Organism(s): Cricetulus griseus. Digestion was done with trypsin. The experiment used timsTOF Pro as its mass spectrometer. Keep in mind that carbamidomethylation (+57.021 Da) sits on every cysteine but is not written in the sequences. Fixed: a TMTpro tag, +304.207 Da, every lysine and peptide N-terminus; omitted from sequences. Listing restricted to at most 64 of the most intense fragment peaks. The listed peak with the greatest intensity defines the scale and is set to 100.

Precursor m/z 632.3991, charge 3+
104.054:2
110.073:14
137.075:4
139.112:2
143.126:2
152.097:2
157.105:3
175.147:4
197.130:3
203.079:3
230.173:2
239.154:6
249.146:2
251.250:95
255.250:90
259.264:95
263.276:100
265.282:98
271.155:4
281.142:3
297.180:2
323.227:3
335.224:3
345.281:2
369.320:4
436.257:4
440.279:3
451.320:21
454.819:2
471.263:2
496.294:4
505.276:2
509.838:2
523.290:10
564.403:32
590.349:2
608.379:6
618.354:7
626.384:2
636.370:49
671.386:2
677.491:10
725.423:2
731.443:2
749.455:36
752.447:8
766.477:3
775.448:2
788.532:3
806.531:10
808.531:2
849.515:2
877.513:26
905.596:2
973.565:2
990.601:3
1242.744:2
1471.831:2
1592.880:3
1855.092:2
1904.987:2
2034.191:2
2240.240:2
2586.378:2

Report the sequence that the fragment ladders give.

Precursor (3+) at m/z 632.3991: neutral mass 1894.175 Da.

The y ladder begins at 19.018 (water plus a proton) and is read from the C-terminus:
y1 451.320: +432.302 = K(+304.21)
y2 564.403: +113.083 = L/I
y3 677.491: +113.088 = L/I
y4 806.531: +129.040 = E
y5 905.596: +99.065 = V
Mass difference, last y ion to MH+: 989.59 = a gap (residues unknown)

From a start of one proton (1.007), the b ions read from the N-terminal end:
b1 436.257: +435.250 = M with the terminal +304.21
b2 523.290: +87.033 = S
b3 636.370: +113.080 = L/I
b4 749.455: +113.085 = L/I
b5 877.513: +128.058 = Q
b6 990.601: +113.088 = L/I

Peptide matched to the spectrum: MSLLQLVEILK, computed mass 1894.182 Da. Caveat: nothing in these steps tells L from I.

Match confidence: near certain, 99%
Identified fragments: y1 +K 451.320, y2 +L 564.403, y3 +I 677.491, y4 +E 806.531, y5 +V 905.596, y6^2 +L 509.838, b1 +M 436.257, b2 +S 523.290, b3 +L 636.370, b4 +L 749.455, b5 +Q 877.513, b6 +L 990.601, y4-H2O 788.532, b2-H2O 505.276, b3-H2O 618.354, b4-H2O 731.443, b6-NH3 973.565, a3 608.379, a5 849.515, immonium M 104.054